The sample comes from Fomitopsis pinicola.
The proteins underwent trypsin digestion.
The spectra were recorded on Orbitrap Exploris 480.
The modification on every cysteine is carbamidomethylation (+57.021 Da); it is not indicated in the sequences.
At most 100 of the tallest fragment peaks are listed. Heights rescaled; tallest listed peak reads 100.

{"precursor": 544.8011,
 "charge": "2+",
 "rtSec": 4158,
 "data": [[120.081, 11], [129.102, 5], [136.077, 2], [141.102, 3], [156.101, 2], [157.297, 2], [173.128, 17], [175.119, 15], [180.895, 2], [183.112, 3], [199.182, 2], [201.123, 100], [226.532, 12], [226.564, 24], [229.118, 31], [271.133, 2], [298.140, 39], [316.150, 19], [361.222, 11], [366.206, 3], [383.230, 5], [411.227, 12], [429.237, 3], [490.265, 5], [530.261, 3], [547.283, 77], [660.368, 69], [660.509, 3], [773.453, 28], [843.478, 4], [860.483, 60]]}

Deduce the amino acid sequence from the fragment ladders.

The precursor ion (m/z 544.8011, charge 2+) has a neutral mass of 1087.588 Da.

y ladder, starting at 19.018 for water plus a proton, read from the C-terminus:
y1 175.119: +156.101 = R
y3 361.222: +186.103 = maybe S + V; order not shown
y4 490.265: +129.043 = E
y5 547.283: +57.018 = G
y6 660.368: +113.085 = L/I
y7 773.453: +113.085 = L/I
y8 860.483: +87.030 = S
Gap between the last y ion and the whole peptide (MH+): 228.11 = maybe D + L/I, or E + V, or M + P; order not shown

b series, N-terminal end first, starting from the mass of a proton (1.007):
b2 229.118: +228.111 = maybe D + L/I, or E + V, or M + P; order not shown
b3 316.150: +87.032 = S
b4 429.237: +113.087 = L/I

Reading, N- to C-terminus: <gap 228.111>SLLGE<gap 186.103>R (unresolved stretches are given as masses). Read L as L or I.

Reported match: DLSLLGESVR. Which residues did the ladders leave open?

The gap of 228.111 is DL, calculated 228.111.
The gap of 186.103 is SV, calculated 186.100.
Whole peptide: calculated 1087.587 Da, measured 1087.588.

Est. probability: 99%
Ions assigned:
201.123 a2
547.283 y5
660.368 y6
860.483 y8
298.140 b3-H2O
229.118 b2
773.453 y7
316.150 b3
175.119 y1
411.227 b4-H2O
361.222 y3
490.265 y4
429.237 b4
530.261 y5-NH3